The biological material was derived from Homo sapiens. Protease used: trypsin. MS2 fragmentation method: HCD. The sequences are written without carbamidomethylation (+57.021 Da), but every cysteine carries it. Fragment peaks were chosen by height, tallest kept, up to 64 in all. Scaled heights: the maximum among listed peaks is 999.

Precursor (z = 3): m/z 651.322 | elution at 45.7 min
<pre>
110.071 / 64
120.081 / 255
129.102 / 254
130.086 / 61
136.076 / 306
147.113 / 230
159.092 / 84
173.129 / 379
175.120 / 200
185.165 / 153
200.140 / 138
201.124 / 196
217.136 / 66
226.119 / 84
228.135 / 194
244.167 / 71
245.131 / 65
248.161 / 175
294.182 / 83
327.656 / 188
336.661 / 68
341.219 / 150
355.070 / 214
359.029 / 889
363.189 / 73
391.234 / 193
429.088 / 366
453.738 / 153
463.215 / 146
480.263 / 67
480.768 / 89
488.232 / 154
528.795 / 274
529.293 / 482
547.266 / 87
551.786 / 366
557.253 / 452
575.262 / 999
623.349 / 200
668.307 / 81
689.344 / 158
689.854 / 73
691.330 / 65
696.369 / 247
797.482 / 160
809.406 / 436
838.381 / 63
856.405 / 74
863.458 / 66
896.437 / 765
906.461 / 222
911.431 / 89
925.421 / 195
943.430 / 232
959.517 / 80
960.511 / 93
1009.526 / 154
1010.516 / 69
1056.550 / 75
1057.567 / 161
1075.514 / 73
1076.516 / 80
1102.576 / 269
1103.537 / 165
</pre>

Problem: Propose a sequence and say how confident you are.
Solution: REMASPPSSLSGEFLDTK
Match confidence: 99%
Alternative assignments: -

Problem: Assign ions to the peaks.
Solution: F immonium = 120.08, y1-H2O = 129.10, y1-NH3 = 130.09, y1 = 147.11, y2 = 248.16, b6-H2O++ = 327.66, b6++ = 336.66, y3 = 363.19, b9-H2O++ = 463.22, b4 = 488.23, a5 = 547.27, b5-H2O = 557.25, b5 = 575.26, y5 = 623.35, y13++ = 689.34, y7 = 809.41, b8-H2O = 838.38, b8 = 856.41, y8 = 896.44, b9-H2O = 925.42, b9 = 943.43, y9 = 1009.53

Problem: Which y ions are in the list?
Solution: y1, y2, y3, y5, y7, y8, y9 and y13.

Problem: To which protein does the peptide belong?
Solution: Leukocyte immunoglobulin-like receptor subfamily B member 3 (LILRB3, O75022), residues 553 to 570.

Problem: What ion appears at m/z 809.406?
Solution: The signal at m/z 809.406 is annotated y7: the last 7 residues (GEFLDTK), charge 1+.

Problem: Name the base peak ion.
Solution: The ion at m/z 575.262 is b5, corresponding to the first 5 residues (REMAS), charge 1+.